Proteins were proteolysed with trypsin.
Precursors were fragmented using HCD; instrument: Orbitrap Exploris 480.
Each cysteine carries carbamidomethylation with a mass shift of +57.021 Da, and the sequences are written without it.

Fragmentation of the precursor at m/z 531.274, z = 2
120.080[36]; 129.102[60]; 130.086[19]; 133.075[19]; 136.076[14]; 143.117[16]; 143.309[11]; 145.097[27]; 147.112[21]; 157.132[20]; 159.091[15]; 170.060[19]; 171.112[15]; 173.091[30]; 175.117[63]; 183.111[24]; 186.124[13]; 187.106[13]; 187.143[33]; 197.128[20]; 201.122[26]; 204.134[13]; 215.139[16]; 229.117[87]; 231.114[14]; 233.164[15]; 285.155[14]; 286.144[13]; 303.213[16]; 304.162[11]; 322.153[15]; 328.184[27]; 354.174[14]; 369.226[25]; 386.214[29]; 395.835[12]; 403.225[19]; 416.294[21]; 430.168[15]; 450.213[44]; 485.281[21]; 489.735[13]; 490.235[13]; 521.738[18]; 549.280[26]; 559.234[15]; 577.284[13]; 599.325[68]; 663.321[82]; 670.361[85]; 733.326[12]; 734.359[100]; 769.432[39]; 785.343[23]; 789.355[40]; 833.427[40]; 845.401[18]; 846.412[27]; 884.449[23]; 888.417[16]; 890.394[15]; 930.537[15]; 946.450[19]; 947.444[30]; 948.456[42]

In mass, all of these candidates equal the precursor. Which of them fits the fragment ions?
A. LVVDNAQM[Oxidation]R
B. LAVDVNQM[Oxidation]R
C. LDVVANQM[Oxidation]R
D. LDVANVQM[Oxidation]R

Best fit: D
Matched b and y ions per candidate: 4 for A, 5 for B, 8 for C and 10 for D.

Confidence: high, 99%
What each peak is: 734.359 is y6, 229.117 is b2, 670.361 is y6-CH4SO, 663.321 is y5, 599.325 is y5-CH4SO, 175.117 is y1, 450.213 is y3, 948.456 is y8, 833.427 is y7, 769.432 is y7-CH4SO, 386.214 is y3-CH4SO, 328.184 is b3, 201.122 is a2, 549.280 is y4, 485.281 is y4-CH4SO, 322.153 is y2, 285.155 is int VAN